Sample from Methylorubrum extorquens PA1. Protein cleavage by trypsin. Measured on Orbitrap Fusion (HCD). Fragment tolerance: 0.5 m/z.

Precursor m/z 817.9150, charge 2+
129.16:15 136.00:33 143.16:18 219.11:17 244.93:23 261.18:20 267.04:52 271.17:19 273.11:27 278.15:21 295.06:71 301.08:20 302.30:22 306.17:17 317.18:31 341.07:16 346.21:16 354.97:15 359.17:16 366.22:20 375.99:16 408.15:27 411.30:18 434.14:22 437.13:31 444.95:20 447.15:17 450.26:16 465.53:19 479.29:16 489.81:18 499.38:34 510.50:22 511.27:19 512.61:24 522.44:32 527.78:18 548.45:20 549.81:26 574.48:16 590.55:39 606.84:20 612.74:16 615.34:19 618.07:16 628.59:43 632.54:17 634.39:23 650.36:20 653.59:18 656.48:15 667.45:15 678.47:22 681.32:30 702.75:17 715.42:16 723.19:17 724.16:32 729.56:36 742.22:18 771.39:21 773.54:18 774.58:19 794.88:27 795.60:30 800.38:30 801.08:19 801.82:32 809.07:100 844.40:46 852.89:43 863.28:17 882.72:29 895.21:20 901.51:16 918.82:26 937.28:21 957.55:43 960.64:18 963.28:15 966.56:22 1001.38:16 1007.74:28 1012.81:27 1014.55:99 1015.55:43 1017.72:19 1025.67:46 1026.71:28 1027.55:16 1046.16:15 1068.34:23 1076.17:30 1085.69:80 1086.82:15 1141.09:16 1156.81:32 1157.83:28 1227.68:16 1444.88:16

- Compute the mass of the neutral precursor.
  Computed: 1633.815 Da. Method: (m/z − 1.00728) × 2.

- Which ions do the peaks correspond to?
  * 499.38 = y5
* 628.59 = y6 +E
* 729.56 = y7 +T
* 844.40 = y8 +D
* 957.55 = y9 +I
* 1014.55 = y10 +G
* 1085.69 = y11 +A
* 1156.81 = y12 +A
* 1227.68 = y13 +A
* 295.06 = b2 +YM
* 408.15 = b3 +L
* 479.29 = b4 +A
* 678.47 = b7 +AAG
* 1007.74 = b10 +IDT
* 773.54 = b8-18
* 267.04 = a2
* 650.36 = a7
* 809.07 = parent-18^2+
* 1015.55 = y10 isotope
* 1086.82 = y11 isotope
* 1157.83 = y12 isotope

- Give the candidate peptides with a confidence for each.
  YMLAAAGIDTEGPLGR
Conf.: 0.99

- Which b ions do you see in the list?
  b2, b3, b4, b7 and b10.

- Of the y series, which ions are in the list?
  y5, y6, y7, y8, y9, y10, y11, y12 and y13.

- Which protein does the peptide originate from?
  Putative transcriptional regulator, TetR family (KEC54_21235, A0A1P8QQF8), residues 153 to 168.

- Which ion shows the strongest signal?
  For m/z 809.07, the assignment is parent-18^2+: the whole peptide after loss of water.